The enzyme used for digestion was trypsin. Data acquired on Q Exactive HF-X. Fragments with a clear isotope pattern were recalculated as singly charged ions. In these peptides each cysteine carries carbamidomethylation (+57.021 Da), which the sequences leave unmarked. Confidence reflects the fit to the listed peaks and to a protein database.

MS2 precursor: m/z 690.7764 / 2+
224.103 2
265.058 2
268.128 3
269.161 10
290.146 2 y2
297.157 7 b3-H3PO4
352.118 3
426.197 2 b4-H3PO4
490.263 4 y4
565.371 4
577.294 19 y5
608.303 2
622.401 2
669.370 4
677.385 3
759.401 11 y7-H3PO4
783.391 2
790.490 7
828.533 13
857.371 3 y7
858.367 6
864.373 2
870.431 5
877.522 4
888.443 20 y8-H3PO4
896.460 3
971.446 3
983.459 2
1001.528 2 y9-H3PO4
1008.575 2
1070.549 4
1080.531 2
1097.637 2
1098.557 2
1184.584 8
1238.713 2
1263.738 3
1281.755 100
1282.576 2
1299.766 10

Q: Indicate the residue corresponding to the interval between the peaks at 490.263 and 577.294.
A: A gap of 87.031 fits serine (S), residue mass 87.032.

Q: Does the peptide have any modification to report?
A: Yes, the peptide bears phosphorylation on S2 and phosphorylation on S5.

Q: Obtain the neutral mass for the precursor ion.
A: 1379.538 Da; that is (m/z − 1.00728) times 2.

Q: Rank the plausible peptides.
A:
1. NS[Phospho]LES[Phospho]ISSIDR - secure, 98%

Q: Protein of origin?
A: Protein scribble homolog (SCRIB, Q14160), residues 1219 to 1229.

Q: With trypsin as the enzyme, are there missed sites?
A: There are none.